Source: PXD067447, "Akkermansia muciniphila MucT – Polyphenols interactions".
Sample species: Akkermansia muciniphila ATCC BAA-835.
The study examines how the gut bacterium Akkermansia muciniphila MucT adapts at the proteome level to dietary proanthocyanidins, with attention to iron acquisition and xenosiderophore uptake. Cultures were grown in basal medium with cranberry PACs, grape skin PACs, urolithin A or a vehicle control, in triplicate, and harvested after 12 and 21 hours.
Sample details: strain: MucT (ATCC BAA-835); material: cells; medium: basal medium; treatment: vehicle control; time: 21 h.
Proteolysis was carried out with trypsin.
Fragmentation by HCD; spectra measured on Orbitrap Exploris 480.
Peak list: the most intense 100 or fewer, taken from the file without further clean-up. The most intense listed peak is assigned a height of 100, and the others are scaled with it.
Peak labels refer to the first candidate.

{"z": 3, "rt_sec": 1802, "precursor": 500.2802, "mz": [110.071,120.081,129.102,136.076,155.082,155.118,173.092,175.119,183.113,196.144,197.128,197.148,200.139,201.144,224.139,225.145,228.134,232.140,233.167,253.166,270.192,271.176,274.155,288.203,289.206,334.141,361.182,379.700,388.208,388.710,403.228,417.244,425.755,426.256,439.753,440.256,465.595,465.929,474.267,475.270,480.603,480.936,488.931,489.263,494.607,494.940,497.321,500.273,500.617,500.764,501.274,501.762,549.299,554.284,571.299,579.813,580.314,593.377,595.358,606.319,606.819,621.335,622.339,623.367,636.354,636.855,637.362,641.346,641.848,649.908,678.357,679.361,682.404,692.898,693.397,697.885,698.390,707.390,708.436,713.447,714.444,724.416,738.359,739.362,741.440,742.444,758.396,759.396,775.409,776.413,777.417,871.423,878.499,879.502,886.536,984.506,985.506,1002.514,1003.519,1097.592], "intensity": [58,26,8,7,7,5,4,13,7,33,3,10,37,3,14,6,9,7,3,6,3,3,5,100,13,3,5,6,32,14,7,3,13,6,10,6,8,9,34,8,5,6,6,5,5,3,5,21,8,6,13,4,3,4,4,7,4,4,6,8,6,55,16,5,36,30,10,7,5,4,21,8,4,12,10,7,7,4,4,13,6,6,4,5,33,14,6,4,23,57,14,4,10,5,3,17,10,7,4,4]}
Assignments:
  175.119 y1 +R
  288.203 y2 +L
  403.228 y3 +D
  474.267 y4 +A
  621.335 y5 +F
  758.396 y6 +H
  379.700 y6^2
  1002.514 y8 +PF
  579.813 y9^2 +R
  636.354 y10^2 +I
  692.898 y11^2 +L
  228.134 b2 +NL
  497.321 b4 +IR
  741.440 b6 +PF
  878.499 b7 +H
  439.753 b7^2
  606.319 b10^2 +FAD
  270.192 y2-18
  271.176 y2-17
  984.506 y8-18
  571.299 y9-17^2
  724.416 b6-17
  200.139 a2
  713.447 a6
  494.607 precursor-17^3
  334.141 internal-FAD
  110.071 H immonium
  120.081 F immonium
  201.144 a2 M+1
  289.206 y2 M+1
  440.256 b7^2 M+1
  475.270 y4 M+1
  494.940 precursor-17^3 M+1
  580.314 y9^2 M+1
  606.819 b10^2 M+1
  622.339 y5 M+1
  636.855 y10^2 M+1
  637.362 y10^2 M+2
  693.397 y11^2 M+1
  714.444 a6 M+1
  742.444 b6 M+1
  759.396 y6 M+1
  879.502 b7 M+1
  985.506 y8-18 M+1
  1003.519 y8 M+1
ID: NLIRPFHFADLR - almost certain
Formula: C70H107N21O16 | Bond coverage: 10 of 11 | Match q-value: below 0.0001 | Protein match: DNA topoisomerase (ATP-hydrolyzing) (Amuc_0128, B2ULS8) | Species: Akkermansia muciniphila | Order taken from the database: P5-F6